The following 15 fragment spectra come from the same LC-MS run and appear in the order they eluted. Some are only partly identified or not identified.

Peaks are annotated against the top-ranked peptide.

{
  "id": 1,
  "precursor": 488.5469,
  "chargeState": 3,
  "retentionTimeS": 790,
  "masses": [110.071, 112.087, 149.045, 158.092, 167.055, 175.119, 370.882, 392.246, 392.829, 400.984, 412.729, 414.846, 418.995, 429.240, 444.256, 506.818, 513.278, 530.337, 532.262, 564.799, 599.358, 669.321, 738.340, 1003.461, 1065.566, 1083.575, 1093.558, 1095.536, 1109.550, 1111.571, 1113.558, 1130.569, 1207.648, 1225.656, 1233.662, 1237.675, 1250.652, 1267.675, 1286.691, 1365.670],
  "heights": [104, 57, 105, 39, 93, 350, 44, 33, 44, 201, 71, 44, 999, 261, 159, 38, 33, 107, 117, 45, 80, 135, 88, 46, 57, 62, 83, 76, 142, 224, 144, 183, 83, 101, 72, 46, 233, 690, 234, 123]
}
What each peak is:
175.119  y1+
532.262  y4+
669.321  y5+
158.092  y1-NH3+
738.340  y6-H3PO4+
530.337  b2-H3PO4+
110.071  H immonium
112.087  R-NH3 immonium
Top candidate: (tmtpro)-S(ph)RS(ph)HGYHR (firm, 99%)
Bonds covered: 3 of 7 | Order not shown by the fragments: S1-S3, G5-H7

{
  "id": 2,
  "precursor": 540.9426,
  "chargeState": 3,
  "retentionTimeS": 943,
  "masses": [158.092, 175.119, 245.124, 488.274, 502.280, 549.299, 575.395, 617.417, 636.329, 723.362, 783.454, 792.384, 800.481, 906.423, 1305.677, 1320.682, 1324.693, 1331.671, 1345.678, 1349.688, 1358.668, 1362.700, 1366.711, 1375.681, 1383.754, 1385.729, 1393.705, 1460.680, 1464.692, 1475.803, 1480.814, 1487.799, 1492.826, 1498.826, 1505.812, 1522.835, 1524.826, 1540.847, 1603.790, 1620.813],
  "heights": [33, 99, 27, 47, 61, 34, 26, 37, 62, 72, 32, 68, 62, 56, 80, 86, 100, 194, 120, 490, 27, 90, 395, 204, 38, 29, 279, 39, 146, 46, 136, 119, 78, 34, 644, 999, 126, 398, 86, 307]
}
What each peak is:
175.119  y1+
549.299  y5+
636.329  y6+
723.362  y7+
617.417  b2+
158.092  y1-NH3+
245.124  y2-NH3+
792.384  y8-H3PO4+
906.423  y9-H3PO4+
800.481  b4-H3PO4+
1620.813  parent+
Top candidate: (tmtpro)-RRNS(ph)SSSLSSR (good, 90%)
Bonds covered: 5 of 10 | Order not shown by the fragments: R1-R2, N3-S4, S7-S10

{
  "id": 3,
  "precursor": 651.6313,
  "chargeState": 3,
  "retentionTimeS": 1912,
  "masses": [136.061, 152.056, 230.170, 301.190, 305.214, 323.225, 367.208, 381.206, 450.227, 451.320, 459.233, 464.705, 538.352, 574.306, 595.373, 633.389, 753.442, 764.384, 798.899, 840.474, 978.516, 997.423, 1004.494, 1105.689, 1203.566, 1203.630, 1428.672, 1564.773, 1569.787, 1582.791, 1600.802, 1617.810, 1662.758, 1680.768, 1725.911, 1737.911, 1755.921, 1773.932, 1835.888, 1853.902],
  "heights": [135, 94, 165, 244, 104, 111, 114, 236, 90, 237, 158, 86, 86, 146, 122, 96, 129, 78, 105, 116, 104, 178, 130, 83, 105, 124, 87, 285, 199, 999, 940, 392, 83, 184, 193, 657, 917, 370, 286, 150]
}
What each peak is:
451.320  y1+
538.352  y2+
595.373  y3+
753.442  y5+
840.474  y6+
301.190  b3-H3PO4++
381.206  b4-H3PO4++
464.705  b5-H3PO4++
305.214  whole tag
Top candidate: (tmtpro)-RAS(ph)C(cam)S(ph)SSTGGSK(tmtpro) (good, 85%); else (tmtpro)-RAS(ph)C(cam)SS(ph)STGGSK(tmtpro) (speculative, 5%)
The fragments leave the site open.
Bonds covered: 5 of 11 | Order not shown by the fragments: R1-S6, T8-G9

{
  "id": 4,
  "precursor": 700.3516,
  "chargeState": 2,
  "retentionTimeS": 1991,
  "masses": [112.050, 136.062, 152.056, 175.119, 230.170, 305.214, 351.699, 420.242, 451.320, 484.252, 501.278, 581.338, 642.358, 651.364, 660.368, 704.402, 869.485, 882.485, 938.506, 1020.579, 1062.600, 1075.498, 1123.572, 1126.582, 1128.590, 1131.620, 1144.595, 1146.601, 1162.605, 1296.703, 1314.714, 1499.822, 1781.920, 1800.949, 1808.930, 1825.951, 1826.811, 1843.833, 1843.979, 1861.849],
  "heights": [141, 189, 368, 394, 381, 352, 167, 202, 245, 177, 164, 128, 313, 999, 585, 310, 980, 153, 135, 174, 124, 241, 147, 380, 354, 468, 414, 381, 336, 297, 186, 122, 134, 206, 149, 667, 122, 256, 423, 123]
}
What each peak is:
451.320  y1+
420.242  b1+
882.485  y6-H3PO4+
651.364  parent-H3PO4++
305.214  whole tag
Top candidate: (tmtpro)-DSSTSS(ph)K(tmtpro) (speculative, 25%); else (tmtpro)-DSS(ph)TSSK(tmtpro) (speculative, 20%); else (tmtpro)-DS(ph)STSSK(tmtpro) (speculative, 20%); else (tmtpro)-DSSTS(ph)SK(tmtpro) (speculative, 15%)
The fragments leave the site open.

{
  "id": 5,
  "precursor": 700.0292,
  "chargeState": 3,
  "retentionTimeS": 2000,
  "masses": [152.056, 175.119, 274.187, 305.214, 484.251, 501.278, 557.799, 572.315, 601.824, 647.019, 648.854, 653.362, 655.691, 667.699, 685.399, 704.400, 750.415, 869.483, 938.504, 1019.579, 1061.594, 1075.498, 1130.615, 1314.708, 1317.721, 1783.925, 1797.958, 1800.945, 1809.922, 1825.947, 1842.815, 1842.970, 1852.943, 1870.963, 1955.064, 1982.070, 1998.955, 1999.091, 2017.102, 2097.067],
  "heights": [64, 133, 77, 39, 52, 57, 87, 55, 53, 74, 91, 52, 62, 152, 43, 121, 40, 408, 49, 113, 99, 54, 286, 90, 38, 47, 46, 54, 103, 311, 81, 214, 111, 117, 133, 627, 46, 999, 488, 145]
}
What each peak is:
175.119  y1+
501.278  y4+
572.315  y5+
685.399  y6+
869.483  y8+
704.400  b3+
484.251  y4-NH3+
938.504  y9-H3PO4+
648.854  y12-H3PO4++
750.415  b11-H3PO4++
305.214  whole tag
Top candidate: (tmtpro)-RQDTTRS(ph)PSLAPTQR (good, 90%)
Bonds covered: 6 of 14 | Order not shown by the fragments: R1-D3, T4-S7, P8-S9, P12-Q14

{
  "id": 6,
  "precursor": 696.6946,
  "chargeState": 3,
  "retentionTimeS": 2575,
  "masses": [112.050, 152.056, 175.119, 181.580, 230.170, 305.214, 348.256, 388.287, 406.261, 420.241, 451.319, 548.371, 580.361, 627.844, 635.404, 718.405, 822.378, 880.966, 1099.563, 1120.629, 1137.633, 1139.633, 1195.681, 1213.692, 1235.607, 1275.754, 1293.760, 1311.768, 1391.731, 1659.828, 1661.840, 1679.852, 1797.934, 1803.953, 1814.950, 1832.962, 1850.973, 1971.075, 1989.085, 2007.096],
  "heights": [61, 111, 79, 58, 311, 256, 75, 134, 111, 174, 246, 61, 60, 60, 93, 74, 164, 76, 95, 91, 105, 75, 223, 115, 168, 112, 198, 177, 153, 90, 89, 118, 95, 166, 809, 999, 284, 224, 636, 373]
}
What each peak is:
451.319  y1+
580.361  y2+
420.241  b1+
822.378  b5+
627.844  b6++
305.214  whole tag
Top candidate: (tmtpro)-DASEDK(tmtpro)SS(ph)EK(tmtpro) (tentative, 50%); else (tmtpro)-DASEDK(tmtpro)S(ph)SEK(tmtpro) (tentative, 40%)
The fragments leave the site open.

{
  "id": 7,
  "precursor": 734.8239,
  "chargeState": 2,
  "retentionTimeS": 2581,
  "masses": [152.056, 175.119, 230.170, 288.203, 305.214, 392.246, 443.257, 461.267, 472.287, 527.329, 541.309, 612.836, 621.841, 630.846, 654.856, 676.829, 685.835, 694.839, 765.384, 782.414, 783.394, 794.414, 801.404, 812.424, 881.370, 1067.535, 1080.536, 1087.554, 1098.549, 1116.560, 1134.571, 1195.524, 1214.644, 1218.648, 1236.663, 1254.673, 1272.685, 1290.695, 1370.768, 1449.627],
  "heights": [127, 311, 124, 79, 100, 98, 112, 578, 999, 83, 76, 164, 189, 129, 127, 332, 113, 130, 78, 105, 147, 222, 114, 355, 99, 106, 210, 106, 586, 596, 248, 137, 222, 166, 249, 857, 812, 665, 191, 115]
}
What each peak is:
175.119  y1+
288.203  y2+
472.287  y4+
392.246  b1+
541.309  y5-H3PO4+
812.424  y8-H3PO4+
461.267  b2-H3PO4+
685.835  parent-H3PO4++
305.214  whole tag
Top candidate: (tmtpro)-SS(ph)PSSS(ph)PSLR (good, 90%)
Bonds covered: 4 of 9 | Order not shown by the fragments: S2-S6, P7-S8

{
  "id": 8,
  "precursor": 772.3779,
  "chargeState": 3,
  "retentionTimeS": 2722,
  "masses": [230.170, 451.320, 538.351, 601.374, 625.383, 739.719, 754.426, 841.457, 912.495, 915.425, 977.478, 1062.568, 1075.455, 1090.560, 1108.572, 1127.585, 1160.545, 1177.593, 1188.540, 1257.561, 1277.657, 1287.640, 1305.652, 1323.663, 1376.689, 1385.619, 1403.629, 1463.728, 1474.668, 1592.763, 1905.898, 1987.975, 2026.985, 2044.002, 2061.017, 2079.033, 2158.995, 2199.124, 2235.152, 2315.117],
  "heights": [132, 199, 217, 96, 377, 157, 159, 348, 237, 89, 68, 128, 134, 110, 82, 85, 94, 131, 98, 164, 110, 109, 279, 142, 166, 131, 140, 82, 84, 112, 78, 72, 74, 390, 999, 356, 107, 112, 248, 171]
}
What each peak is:
451.320  y1+
538.351  y2+
625.383  y3+
754.426  y4+
841.457  y5+
912.495  y6+
1127.585  y8+
915.425  b5+
1075.455  b6+
1188.540  b7+
1403.629  b9+
1474.668  b10+
601.374  b3-H3PO4+
977.478  b6-H3PO4+
1090.560  b7-H3PO4+
1177.593  b8-H3PO4+
1257.561  b8-H2O+
1305.652  b9-H3PO4+
1385.619  b9-H2O+
1376.689  b10-H3PO4+
1463.728  b11-H3PO4+
1592.763  b12-H3PO4+
1160.545  a7+
739.719  parent-H3PO4+++
2315.117  parent+
Top candidate: (tmtpro)-ARS(ph)SEC(cam)LSQASESSK(tmtpro) (fair, 80%); else (tmtpro)-ARSS(ph)EC(cam)LSQASESSK(tmtpro) (speculative, 15%)
The fragments leave the site open.

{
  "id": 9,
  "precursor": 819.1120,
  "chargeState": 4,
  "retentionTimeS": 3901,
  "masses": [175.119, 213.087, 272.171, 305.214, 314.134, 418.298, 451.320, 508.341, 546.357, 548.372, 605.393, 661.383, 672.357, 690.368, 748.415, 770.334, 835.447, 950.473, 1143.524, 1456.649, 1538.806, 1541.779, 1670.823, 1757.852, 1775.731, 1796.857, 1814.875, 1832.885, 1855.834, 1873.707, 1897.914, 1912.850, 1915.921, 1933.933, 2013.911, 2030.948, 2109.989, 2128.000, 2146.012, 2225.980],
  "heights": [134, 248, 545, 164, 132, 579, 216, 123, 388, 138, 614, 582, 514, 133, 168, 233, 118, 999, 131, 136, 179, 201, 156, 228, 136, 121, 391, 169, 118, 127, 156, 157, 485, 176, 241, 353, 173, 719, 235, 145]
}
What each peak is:
175.119  y1+
272.171  y2+
770.334  y6+
418.298  b1+
546.357  b2+
661.383  b3+
748.415  b4+
835.447  b5+
950.473  b6+
672.357  y6-H3PO4+
1855.834  y16-H3PO4+
1912.850  y17-H3PO4+
2013.911  y18-H3PO4+
2225.980  y20-H3PO4+
213.087  int. DP
314.134  int. PDT
305.214  whole tag
Top candidate: (tmtpro)-LQDSSDPDTGSEEEVSSRLS(ph)PPHS(ph)PR (tentative, 50%); else (tmtpro)-LQDSSDPDTGS(ph)EEEVSSRLSPPHS(ph)PR (speculative, 15%); else (tmtpro)-LQDSSDPDTGSEEEVS(ph)SRLSPPHS(ph)PR (speculative, 10%); else (tmtpro)-LQDSSDPDTGSEEEVSS(ph)RLSPPHS(ph)PR (speculative, 10%)
The fragments leave the site open.

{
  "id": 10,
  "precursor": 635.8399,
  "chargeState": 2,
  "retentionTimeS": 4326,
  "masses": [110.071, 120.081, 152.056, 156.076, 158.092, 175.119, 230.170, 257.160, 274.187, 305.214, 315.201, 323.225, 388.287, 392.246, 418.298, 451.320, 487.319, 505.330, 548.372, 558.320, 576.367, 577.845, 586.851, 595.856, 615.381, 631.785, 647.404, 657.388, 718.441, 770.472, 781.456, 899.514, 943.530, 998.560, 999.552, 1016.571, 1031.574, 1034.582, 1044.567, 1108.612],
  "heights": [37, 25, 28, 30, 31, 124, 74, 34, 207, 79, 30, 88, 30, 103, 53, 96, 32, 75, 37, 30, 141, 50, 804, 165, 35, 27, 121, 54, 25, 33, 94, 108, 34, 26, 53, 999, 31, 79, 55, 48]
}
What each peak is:
175.119  y1+
274.187  y2+
615.381  y5+
392.246  b1+
158.092  y1-NH3+
257.160  y2-NH3+
781.456  y7-H3PO4+
558.320  b3-H3PO4+
657.388  b4-H3PO4+
770.472  b5-H3PO4+
899.514  b6-H3PO4+
586.851  parent-H3PO4++
305.214  whole tag
Top candidate: (tmtpro)-SPS(ph)VLEVR (good, 95%)
Bonds covered: 4 of 7 | Order not shown by the fragments: P2-S3, V4-E6

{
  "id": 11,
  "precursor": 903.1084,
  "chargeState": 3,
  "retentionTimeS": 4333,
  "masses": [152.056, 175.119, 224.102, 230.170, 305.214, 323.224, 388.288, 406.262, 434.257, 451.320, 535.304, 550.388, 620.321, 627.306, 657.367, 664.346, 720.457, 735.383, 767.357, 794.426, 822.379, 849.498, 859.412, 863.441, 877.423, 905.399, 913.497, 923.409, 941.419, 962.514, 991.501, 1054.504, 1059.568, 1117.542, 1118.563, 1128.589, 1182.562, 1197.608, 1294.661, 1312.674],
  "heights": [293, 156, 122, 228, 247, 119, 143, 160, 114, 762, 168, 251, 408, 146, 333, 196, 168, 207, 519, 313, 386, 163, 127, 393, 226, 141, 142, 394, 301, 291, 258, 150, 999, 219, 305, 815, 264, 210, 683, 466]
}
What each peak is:
451.320  y1+
550.388  y2+
913.497  y5+
406.262  b1+
535.304  b2+
664.346  b3+
735.383  b4+
863.441  b5+
991.501  b6+
720.457  y4-CH4SO+
849.498  y5-CH4SO+
1117.542  b8-H3PO4+
305.214  whole tag
Top candidate: (tmtpro)-TEEAQQGS(ph)PGPSGALESM(ox)VK(tmtpro) (good, 95%)
Bonds covered: 9 of 19 | Order not shown by the fragments: G7-L15, E16-M18

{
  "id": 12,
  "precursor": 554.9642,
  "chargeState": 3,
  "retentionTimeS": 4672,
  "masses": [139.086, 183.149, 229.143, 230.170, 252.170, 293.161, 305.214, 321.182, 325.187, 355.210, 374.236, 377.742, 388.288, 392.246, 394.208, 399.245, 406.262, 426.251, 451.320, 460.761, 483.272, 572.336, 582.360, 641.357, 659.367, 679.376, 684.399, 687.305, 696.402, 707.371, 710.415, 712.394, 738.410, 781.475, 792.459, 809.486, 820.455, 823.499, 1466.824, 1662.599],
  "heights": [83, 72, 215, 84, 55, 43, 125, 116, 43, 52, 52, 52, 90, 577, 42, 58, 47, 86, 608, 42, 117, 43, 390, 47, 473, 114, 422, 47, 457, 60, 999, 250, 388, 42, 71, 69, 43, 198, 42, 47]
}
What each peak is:
451.320  y1+
582.360  y2+
696.402  y3+
809.486  y4+
392.246  b1+
679.376  y3-NH3+
792.459  y4-NH3+
572.336  b3-H2O+
659.367  b4-H3PO4+
325.187  int. PLN
305.214  whole tag
Top candidate: (tmtpro)-SPTS(ph)PLNMK(tmtpro) (fair, 70%); else (tmtpro)-SPT(ph)SPLNMK(tmtpro) (speculative, 30%)
The fragments leave the site open.

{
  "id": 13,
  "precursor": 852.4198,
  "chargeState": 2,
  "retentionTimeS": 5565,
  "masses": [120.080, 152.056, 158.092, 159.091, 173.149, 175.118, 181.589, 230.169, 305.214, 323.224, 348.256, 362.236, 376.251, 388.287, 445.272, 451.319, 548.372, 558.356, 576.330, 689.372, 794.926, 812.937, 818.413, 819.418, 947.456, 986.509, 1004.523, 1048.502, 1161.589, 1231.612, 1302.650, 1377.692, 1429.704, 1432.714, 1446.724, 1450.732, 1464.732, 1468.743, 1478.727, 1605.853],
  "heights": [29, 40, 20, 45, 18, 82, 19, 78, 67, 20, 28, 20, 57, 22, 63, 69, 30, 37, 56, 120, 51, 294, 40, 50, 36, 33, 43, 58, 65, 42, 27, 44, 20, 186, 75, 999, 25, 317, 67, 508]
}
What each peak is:
175.118  y1+
689.372  y6+
818.413  y7+
947.456  y8+
1048.502  y9+
1161.589  y10+
376.251  b1+
158.092  y1-NH3+
445.272  b2-H3PO4+
558.356  b3-H3PO4+
1004.523  b7-H3PO4+
348.256  a1+
159.091  W immonium
305.214  whole tag
Top candidate: (tmtpro)-AS(ph)ITEESWLGAR (firm, 99%)
Bonds covered: 7 of 11 | Order not shown by the fragments: S7-A11

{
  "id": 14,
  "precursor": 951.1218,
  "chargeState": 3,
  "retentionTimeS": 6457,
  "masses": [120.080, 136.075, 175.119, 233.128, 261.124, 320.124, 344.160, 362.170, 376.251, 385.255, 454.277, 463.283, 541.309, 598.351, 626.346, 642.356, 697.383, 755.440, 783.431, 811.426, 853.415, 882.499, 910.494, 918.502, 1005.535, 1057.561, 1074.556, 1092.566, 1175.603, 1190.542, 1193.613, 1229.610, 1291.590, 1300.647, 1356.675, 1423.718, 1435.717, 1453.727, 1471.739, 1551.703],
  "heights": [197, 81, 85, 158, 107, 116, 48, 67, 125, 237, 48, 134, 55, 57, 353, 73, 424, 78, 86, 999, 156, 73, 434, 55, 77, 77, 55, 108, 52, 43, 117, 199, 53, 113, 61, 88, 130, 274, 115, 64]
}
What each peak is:
175.119  y1+
385.255  y3+
853.415  y7+
1190.542  y10+
1291.590  y11+
1551.703  y13+
376.251  b1+
463.283  b2+
626.346  b3+
697.383  b4+
811.426  b5+
910.494  b6+
1057.561  b7+
1229.610  b9+
1300.647  b10+
454.277  y4-H3PO4+
541.309  y5-H3PO4+
642.356  y6-H3PO4+
755.440  y7-H3PO4+
918.502  y8-H3PO4+
1005.535  y9-H3PO4+
1092.566  y10-H3PO4+
1193.613  y11-H3PO4+
1356.675  y12-H3PO4+
1453.727  y13-H3PO4+
598.351  a3+
783.431  a5+
882.499  a6+
233.128  int. PY-CO
261.124  int. PY
320.124  int. FGD
344.160  int. PYT-H2O
362.170  int. PYT
120.080  F immonium
136.075  Y immonium
Top candidate: (tmtpro)-ASYANVFGDAPYTSSYLTSS(ph)PIR (good, 95%)
Bonds covered: 14 of 22 | Order not shown by the fragments: G8-D9, P11-Y12, S14-Y16, L17-S20, P21-I22

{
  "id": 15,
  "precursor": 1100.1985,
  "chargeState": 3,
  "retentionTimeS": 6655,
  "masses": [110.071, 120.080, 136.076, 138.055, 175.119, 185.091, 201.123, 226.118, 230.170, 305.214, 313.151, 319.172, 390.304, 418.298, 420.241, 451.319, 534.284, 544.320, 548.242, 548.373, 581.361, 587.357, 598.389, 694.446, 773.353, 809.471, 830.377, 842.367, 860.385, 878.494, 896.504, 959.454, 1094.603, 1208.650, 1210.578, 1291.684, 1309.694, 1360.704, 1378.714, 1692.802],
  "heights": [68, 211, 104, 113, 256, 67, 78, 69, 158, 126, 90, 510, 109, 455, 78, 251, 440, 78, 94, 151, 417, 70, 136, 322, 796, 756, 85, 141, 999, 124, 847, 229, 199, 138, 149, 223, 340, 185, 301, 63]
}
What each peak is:
175.119  y1+
319.172  y3+
548.242  y6+
773.353  y8+
860.385  y9+
959.454  y10+
418.298  b1+
581.361  b2+
694.446  b3+
809.471  b4+
896.504  b5+
1094.603  b7+
1208.650  b8+
1309.694  b9+
842.367  y9-H2O+
878.494  b5-H2O+
1291.684  b9-H2O+
1378.714  b10-H2O+
390.304  a1+
185.091  int. SP
201.123  int. SI
226.118  int. PQ
313.151  int. PTN
120.080  F immonium
136.076  Y immonium
305.214  whole tag
Top candidate: (tmtpro)-IYIDSPTNTSISAASFSS(ph)LVSPQGGDGSR (speculative, 25%); else (tmtpro)-IYIDSPTNTSISAASFS(ph)SLVSPQGGDGSR (speculative, 20%); else (tmtpro)-IYIDSPTNTSIS(ph)AASFSSLVSPQGGDGSR (speculative, 20%); else (tmtpro)-IYIDSPTNTSISAAS(ph)FSSLVSPQGGDGSR (speculative, 15%)
The fragments leave the site open.

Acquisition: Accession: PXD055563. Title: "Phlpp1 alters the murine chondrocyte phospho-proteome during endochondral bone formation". This one is from Mus musculus. Experimental condition: material: chondrocytes; extract: phosphopeptide enriched (Fe-NTA); fraction: 03. The proteins had been digested by trypsin. MS/MS acquired on Orbitrap Fusion Lumos.